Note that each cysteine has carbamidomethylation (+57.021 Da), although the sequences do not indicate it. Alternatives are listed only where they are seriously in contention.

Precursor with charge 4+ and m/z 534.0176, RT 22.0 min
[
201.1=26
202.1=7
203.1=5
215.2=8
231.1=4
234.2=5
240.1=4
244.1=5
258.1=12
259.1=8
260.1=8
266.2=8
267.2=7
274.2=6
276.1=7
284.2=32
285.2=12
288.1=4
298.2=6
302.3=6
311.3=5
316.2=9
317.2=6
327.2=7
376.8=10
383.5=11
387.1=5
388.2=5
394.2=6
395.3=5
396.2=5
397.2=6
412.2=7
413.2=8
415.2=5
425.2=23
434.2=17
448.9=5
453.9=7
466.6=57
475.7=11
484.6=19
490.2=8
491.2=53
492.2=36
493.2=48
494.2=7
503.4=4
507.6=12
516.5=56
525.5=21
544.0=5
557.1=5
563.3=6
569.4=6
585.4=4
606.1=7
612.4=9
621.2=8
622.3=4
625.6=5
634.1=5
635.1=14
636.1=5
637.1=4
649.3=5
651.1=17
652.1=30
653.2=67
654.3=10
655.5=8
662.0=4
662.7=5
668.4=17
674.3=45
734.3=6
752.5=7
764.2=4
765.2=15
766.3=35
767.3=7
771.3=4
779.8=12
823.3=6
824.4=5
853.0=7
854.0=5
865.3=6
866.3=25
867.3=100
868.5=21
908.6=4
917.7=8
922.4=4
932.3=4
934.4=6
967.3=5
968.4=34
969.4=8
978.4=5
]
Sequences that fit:
#1 IGEEFGGRDHTTVIHAHEK - 99%
Modifications: none
Theoretical neutral mass: 2132.0399 Da
Bond coverage: 9 of 18
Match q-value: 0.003
From protein: Chromosomal replication initiator protein DnaA (dnaA, P05648)
Residues: 405-423
Taxon: Bacillus subtilis
Measured neutral mass: 2132.041 Da
Stretches of unproven order: G2-E3, E4-F5, G6-T11, H15-A16, E18-K19
Fragment annotation: 276.1 y2, 413.2 y3, 621.2 y5, 734.3 y6, 934.4 y8, 779.8 y14 2+, 917.7 y16 2+, 674.3 y18 3+, 651.1 b12 2+, 258.1 y2-H2O, 622.3 y5 M+1

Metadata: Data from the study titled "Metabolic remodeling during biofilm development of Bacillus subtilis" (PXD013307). Species sampled: Bacillus subtilis subsp. subtilis NCIB 3610 = ATCC 6051 = DSM 10. Conditions of this sample: strain: NCIB 3610; material: pellicle biofilm cells; time: 28 h. Proteolysis: trypsin. The spectra were recorded with HCD fragmentation. Low-resolution MS/MS; allow 0.5 m/z on fragment masses.